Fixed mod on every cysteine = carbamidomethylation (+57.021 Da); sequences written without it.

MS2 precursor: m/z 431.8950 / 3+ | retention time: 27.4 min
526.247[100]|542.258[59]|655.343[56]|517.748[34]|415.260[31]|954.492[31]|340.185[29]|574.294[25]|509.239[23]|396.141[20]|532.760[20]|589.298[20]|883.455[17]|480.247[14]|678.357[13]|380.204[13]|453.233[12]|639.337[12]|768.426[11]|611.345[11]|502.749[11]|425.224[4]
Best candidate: PEIADIIEHEK 0.99
Modified residues: none
Molecular formula: C57H92N14O20
Error: +1.5 ppm
Share of listed intensity explained: 66%
Bonds covered: 6 of 10
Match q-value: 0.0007
Measured neutral mass: 1292.663 Da
Termini: one end was not made by the enzyme
Order not shown by the fragments: P1-I3, E8-E10
Peaks accounted for:
- b5, 526.25
- y4, 542.26
- y5, 655.34
- y8, 954.49
- b3, 340.19
- b10^2+, 574.29
- internal-IEHE, 509.24
- y7, 883.46
- b6, 639.34
- y6, 768.43
- a6, 611.35

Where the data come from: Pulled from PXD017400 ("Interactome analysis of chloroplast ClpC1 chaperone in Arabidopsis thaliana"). The biological source of the sample is Arabidopsis thaliana. The sample: material: rosette leaf, StrepTactin affinity eluate. Digestion enzyme: trypsin. Measured on Q Exactive.